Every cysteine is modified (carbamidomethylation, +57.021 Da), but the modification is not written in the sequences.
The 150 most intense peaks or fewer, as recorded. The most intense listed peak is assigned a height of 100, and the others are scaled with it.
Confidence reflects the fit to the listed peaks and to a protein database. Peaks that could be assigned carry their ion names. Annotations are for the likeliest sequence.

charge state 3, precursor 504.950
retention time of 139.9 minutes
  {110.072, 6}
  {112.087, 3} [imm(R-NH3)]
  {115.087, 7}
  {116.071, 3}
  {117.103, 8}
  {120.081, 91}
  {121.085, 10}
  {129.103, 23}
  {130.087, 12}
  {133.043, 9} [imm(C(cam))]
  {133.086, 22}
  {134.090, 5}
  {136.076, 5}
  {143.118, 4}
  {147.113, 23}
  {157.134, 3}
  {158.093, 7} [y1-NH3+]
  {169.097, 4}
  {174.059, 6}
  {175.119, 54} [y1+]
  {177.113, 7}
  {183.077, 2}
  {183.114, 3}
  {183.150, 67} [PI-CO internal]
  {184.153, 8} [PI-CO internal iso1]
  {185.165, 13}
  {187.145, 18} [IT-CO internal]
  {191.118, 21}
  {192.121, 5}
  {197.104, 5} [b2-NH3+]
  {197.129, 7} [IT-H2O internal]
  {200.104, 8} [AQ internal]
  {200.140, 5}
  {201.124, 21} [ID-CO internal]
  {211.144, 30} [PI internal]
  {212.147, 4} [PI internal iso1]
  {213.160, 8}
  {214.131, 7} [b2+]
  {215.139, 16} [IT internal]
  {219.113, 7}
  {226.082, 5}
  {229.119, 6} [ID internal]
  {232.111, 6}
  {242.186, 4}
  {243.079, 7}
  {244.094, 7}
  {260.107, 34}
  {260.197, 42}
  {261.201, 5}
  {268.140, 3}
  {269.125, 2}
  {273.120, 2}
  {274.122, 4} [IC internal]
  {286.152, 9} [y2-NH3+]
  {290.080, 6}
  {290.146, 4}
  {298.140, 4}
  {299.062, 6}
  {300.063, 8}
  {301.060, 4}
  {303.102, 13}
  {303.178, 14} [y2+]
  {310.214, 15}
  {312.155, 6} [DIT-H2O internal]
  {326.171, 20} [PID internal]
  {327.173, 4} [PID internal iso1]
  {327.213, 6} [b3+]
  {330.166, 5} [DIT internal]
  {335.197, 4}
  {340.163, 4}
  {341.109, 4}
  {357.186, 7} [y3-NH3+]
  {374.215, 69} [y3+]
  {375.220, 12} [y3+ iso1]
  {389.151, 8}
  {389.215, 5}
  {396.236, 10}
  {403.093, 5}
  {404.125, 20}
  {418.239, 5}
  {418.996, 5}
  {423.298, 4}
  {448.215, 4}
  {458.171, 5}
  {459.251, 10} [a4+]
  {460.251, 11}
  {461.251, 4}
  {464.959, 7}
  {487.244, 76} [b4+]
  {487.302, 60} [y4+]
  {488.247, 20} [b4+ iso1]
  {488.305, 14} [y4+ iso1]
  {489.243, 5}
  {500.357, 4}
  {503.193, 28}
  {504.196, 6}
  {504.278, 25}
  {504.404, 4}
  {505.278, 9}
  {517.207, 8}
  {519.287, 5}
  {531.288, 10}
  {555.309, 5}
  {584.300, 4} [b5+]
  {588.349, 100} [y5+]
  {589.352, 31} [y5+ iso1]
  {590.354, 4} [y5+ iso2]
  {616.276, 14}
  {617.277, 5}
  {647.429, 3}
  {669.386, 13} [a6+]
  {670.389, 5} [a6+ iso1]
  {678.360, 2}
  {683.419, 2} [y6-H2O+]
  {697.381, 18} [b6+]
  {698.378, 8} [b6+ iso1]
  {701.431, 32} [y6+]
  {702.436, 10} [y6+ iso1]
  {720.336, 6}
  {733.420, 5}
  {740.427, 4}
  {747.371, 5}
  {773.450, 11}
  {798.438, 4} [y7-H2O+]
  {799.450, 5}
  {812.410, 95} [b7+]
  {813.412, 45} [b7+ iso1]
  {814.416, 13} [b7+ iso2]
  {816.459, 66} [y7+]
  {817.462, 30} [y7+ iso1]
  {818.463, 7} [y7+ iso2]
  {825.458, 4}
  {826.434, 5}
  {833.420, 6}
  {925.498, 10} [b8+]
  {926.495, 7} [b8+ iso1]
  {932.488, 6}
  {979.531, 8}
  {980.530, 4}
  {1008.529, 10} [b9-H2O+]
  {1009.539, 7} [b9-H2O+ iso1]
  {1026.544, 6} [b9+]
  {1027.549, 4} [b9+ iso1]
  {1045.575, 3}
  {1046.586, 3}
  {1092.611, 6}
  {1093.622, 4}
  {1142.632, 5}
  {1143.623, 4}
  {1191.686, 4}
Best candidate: GRICPIDITLAQR [99%]
Modified residues: only the fixed ones | Theoretical neutral mass: 1511.8242 Da | Cleavages seen: 11 of 12 | From protein: Eukaryotic translation initiation factor 2D (EIF2D, P41214) | Position in protein: 486-498 | Protein's organism: Homo sapiens | Observed mass: 1511.828 Da

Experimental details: Species: Homo sapiens. Proteolysis was carried out with trypsin. Fragmentation = HCD.